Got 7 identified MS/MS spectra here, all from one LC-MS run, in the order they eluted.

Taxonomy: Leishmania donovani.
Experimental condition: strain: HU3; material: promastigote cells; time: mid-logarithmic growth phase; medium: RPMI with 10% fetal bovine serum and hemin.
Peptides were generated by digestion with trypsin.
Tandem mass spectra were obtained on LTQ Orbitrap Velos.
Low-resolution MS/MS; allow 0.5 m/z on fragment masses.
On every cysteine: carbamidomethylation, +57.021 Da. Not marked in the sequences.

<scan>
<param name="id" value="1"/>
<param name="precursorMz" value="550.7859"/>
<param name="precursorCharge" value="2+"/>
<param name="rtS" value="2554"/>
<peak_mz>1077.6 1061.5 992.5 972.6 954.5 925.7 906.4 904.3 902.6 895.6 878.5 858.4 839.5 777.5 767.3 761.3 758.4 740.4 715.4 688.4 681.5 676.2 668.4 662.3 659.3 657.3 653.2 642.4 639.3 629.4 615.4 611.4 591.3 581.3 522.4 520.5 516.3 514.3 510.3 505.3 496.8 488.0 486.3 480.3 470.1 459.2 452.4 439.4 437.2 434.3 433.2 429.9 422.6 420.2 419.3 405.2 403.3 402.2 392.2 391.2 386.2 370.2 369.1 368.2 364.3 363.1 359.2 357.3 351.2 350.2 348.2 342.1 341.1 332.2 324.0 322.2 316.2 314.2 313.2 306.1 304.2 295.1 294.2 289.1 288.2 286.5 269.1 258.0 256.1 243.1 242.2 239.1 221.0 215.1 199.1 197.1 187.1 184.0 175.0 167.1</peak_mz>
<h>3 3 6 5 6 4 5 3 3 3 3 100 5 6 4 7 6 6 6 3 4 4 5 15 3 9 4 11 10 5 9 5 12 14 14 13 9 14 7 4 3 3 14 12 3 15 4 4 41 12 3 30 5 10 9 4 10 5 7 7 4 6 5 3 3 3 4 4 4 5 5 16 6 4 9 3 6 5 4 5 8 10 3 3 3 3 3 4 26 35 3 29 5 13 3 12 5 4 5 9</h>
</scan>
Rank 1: IEPVAASEER (firm, 99%)
Backbone bonds with an ion: 8 of 9; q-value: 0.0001; Residues whose order the peaks leave open: I1-E2
Ions assigned:
175.0	y1 +R
304.2	y2 +E
433.2	y3 +E
591.3	y5 +AS
662.3	y6 +A
761.3	y7 +V
858.4	y8 +P
429.9	y8^2
243.1	b2 +IE
510.3	b5 +PVA
581.3	b6 +A
668.4	b7 +S
322.2	b3-H2O
215.1	a2

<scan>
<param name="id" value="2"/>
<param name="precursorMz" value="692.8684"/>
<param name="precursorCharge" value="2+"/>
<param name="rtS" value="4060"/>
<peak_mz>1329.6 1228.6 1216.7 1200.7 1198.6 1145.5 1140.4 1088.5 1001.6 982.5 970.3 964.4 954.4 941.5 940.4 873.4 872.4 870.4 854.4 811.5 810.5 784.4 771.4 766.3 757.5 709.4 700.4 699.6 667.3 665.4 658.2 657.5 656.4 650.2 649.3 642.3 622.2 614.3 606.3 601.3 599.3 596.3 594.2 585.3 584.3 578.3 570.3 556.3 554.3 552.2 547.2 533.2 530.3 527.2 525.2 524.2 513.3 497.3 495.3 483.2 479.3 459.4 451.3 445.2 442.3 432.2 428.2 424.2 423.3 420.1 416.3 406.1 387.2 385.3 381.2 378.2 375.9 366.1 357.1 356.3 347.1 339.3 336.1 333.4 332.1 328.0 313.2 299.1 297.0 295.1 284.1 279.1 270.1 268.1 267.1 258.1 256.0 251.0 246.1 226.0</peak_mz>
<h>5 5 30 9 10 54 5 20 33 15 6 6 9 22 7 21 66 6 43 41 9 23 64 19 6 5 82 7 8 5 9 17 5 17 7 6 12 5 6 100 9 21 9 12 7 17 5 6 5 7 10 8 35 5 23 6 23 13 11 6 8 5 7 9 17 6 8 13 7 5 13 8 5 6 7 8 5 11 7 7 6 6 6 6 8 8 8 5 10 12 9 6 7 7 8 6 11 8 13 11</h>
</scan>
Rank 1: APAGSETAVANAVAR (firm, 99%)
Backbone bonds with an ion: 12 of 14; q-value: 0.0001; Residues whose order the peaks leave open: A12-V13, A14-R15
Ions assigned:
246.1	y2 +AR
416.3	y4 +AV
530.3	y5 +N
601.3	y6 +A
700.4	y7 +V
771.4	y8 +A
872.4	y9 +T
1001.6	y10 +E
1088.5	y11 +S
1145.5	y12 +G
1216.7	y13 +A
657.5	y14^2 +P
297.0	b4
513.3	b6 +SE
614.3	b7 +T
784.4	b9 +AV
584.3	y6-NH3
1198.6	y13-H2O
279.1	b4-H2O
366.1	b5-H2O
495.3	b6-H2O
596.3	b7-H2O
667.3	b8-H2O
766.3	b9-H2O
873.4	y9 M+1

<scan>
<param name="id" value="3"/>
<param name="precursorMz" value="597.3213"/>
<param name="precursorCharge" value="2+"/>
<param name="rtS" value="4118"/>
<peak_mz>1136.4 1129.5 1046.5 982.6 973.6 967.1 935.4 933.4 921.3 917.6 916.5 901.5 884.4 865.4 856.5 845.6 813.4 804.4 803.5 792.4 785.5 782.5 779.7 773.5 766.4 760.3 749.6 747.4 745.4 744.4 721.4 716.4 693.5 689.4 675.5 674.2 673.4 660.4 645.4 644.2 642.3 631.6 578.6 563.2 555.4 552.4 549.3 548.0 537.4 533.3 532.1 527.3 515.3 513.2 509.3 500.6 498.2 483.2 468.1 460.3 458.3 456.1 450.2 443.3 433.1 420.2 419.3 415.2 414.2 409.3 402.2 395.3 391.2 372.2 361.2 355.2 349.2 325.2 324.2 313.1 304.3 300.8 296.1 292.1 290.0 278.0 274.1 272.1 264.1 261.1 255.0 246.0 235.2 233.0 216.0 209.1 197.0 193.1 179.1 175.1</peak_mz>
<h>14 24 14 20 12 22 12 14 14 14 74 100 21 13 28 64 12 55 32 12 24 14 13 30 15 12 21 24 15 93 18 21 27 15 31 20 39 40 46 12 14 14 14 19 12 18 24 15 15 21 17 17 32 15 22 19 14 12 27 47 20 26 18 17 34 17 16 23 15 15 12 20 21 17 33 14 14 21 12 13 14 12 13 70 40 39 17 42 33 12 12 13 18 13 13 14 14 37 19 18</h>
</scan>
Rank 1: YNATANVVSVR (firm, 99%)
Backbone bonds with an ion: 8 of 10; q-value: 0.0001; Protein match: Radial spokehead-like family protein (CGC20_1280, A0A3S7WQ16); Residues whose order the peaks leave open: Y1-N2, N6-V7
Ions assigned:
175.1	y1 +R
274.1	y2 +V
361.2	y3 +S
460.3	y4 +V
673.4	y6 +NV
744.4	y7 +A
845.6	y8 +T
916.5	y9 +A
278.0	b2 +YN
349.2	b3 +A
450.2	b4 +T
443.3	y4-NH3
261.1	b2-NH3
433.1	b4-NH3
716.4	b7-H2O
674.2	y6 M+1
745.4	y7 M+1
917.6	y9 M+1

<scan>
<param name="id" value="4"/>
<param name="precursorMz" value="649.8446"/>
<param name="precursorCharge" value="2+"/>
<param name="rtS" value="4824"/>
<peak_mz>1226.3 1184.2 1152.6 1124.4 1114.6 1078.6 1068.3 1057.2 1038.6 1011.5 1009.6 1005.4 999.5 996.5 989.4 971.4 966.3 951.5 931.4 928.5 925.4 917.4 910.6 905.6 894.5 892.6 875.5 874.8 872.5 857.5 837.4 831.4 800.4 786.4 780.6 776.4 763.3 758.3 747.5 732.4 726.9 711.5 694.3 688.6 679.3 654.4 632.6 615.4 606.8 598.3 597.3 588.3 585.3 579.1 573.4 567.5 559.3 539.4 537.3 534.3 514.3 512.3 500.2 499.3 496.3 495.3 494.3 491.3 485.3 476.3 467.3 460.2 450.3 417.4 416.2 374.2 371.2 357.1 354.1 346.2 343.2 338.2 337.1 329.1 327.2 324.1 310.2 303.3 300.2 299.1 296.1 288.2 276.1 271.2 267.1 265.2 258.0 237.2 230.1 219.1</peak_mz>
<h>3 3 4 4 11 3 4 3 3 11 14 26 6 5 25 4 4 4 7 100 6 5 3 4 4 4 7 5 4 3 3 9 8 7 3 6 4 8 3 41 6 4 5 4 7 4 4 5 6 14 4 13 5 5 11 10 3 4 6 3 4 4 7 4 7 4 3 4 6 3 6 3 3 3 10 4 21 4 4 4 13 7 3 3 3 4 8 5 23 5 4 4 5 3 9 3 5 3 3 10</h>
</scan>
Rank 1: ALDAPVSGGDIGAR (firm, 99%)
Backbone bonds with an ion: 8 of 13; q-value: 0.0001; Residues whose order the peaks leave open: A1-L2, G9-I11, G12-R14
Ions assigned:
303.3	y3 +GAR
588.3	y6 +GDI
732.4	y8 +SG
831.4	y9 +V
928.5	y10 +P
999.5	y11 +A
1114.6	y12 +D
300.2	b3 +ALD
371.2	b4 +A
567.5	b6 +PV
654.4	b7 +S
711.5	b8 +G
996.5	b11 +GDI
514.3	y5-NH3
910.6	y10-H2O
450.3	b5-H2O
343.2	a4
539.4	a6
416.2	y4 or y9^2

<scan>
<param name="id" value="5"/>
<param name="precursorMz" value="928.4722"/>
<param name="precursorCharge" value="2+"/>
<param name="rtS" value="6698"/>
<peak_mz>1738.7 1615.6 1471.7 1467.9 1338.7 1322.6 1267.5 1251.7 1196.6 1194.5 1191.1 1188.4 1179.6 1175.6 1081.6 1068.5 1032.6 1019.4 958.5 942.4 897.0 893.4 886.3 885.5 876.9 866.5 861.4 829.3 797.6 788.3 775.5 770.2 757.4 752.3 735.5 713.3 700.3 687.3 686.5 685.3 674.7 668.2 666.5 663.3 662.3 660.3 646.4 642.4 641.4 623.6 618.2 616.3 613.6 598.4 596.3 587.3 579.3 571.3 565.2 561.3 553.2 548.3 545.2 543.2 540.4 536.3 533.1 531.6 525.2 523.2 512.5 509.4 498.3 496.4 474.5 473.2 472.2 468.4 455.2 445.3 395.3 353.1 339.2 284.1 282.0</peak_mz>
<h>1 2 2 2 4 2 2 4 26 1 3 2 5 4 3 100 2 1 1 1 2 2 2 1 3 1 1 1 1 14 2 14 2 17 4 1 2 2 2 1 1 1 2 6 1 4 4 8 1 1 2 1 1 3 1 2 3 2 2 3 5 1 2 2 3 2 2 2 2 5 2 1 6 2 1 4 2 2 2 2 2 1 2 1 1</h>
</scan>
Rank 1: TTGEEAAQPPVLTLEGDK (firm, 99%)
Backbone bonds with an ion: 6 of 17; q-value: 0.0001; Residues whose order the peaks leave open: T1-E5, P9-V11, L14-K18
Ions assigned:
561.3	y5
662.3	y6 +T
775.5	y7 +L
1068.5	y10 +PPV
1196.6	y11 +Q
1338.7	y13 +AA
660.3	b7
788.3	b8 +Q
1081.6	b11 +PPV
1194.5	b12 +L
543.2	y5-H2O
1179.6	y11-NH3
642.4	b7-H2O
770.2	b8-H2O

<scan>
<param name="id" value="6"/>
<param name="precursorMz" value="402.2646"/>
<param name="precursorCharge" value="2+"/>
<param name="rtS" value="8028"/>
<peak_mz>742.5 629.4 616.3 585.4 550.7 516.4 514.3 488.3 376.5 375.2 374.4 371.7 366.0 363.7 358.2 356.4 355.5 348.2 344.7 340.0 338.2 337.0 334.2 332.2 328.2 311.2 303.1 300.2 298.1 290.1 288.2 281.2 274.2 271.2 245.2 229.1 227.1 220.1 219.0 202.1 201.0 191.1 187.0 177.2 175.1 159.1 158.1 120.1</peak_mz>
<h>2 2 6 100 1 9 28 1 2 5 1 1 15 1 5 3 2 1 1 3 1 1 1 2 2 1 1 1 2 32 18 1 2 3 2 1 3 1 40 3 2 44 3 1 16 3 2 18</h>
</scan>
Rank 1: AFALLLR (firm, 98%)
Backbone bonds with an ion: 4 of 6; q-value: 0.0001; Residues whose order the peaks leave open: A1-F2
Ions assigned:
175.1	y1 +R
288.2	y2 +L
514.3	y4 +LL
585.4	y5 +A
219.0	b2 +AF
290.1	b3 +A
516.4	b5 +LL
629.4	b6 +L
158.1	y1-NH3
271.2	y2-NH3
191.1	a2
375.2	a4
120.1	imm(F)

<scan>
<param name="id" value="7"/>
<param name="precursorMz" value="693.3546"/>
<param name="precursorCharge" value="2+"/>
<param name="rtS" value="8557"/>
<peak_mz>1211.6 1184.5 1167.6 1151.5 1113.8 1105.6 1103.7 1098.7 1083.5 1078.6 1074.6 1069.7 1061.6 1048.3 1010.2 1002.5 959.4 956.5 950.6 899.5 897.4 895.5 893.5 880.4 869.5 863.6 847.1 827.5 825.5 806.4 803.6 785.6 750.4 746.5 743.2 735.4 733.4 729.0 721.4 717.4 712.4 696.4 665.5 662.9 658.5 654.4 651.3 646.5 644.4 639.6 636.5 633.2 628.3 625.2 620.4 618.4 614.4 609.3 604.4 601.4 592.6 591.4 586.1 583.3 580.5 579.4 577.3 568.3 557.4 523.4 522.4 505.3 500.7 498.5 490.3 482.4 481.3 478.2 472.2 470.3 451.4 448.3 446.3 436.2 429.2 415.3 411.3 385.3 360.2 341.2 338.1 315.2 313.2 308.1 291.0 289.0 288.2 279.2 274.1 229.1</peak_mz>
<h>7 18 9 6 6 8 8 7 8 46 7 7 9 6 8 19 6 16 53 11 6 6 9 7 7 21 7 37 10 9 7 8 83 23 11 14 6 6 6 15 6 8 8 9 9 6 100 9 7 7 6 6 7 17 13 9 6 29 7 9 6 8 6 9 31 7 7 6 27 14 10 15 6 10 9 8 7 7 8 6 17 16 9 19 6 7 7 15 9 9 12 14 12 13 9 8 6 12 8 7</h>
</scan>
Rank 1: FCQSLVAELYR (firm, 99%)
Backbone bonds with an ion: 9 of 10; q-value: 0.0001; Residues whose order the peaks leave open: F1-C2
Ions assigned:
338.1	y2 +YR
451.4	y3 +L
580.5	y4 +E
651.3	y5 +A
750.4	y6 +V
863.6	y7 +L
950.6	y8 +S
1078.6	y9 +Q
308.1	b2 +FC
436.2	b3 +Q
735.4	b6 +SLV
806.4	b7 +A
1211.6	b10 +ELY
733.4	y6-NH3
1061.6	y9-NH3
505.3	b4-H2O
618.4	b5-H2O
717.4	b6-H2O